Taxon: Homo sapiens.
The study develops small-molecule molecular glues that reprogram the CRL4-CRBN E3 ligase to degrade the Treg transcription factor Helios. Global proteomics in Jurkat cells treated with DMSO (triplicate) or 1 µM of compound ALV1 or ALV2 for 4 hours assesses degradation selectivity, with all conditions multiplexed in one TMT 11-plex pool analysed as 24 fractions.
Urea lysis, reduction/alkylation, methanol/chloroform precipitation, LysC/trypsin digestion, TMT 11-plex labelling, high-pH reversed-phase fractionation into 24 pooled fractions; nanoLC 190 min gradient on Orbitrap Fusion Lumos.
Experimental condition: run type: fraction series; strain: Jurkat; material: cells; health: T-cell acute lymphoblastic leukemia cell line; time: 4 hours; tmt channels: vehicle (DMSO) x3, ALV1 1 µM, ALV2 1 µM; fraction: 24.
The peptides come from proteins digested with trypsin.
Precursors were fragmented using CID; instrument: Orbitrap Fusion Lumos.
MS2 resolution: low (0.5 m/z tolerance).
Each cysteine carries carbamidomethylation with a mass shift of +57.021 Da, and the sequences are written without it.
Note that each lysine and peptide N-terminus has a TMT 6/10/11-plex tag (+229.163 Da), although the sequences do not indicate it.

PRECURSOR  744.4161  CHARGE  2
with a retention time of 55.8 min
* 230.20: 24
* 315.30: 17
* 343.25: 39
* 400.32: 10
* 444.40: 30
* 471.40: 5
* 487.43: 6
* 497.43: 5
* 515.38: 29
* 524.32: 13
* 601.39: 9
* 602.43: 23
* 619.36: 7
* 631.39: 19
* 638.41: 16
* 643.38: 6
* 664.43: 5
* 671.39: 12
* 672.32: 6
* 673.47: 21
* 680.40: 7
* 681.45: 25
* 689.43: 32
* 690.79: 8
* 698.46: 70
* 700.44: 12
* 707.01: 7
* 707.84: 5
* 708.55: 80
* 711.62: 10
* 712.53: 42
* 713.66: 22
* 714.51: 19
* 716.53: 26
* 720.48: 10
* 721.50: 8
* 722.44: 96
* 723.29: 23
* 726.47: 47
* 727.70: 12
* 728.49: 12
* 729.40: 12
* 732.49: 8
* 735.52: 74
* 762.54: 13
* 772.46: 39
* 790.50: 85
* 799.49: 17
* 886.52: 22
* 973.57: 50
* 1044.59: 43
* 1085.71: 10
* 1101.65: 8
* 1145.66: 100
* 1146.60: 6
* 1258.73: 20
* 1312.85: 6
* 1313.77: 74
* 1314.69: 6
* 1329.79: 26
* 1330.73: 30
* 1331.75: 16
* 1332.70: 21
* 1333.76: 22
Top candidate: LTASSTPPTLDR - 99%
Mods: only the fixed ones
Chemical formula: C61[13C]4H111N16[15N]O22
Calculated monoisotopic mass: 1486.8194 Da
Backbone bonds with an ion: 9 of 11
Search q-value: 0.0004
Source protein: Exportin-4 (XPO4, Q9C0E2)
Peak labels: a1 at 315.30 | b1 at 343.25 | y7^2 at 400.32 | b2 at 444.40 | b3-H2O at 497.43 | b3 at 515.38 | y5 at 601.39 | b4 at 602.43 | b5-H2O at 671.39 | b5-H2O M+1 at 672.32 | y6-H2O at 680.40 | y6-NH3 at 681.45 | b5 at 689.43 | y6 at 698.46 | precursor-H2O^2 at 735.52 | a6 at 762.54 | b6-H2O at 772.46 | b6 at 790.50 | y7 at 799.49 | y8 at 886.52 | y9 at 973.57 | y10 at 1044.59 | b9 at 1085.71 | y11 at 1145.66 | y11 M+1 at 1146.60 | b11 at 1313.77 | b11 M+1 at 1314.69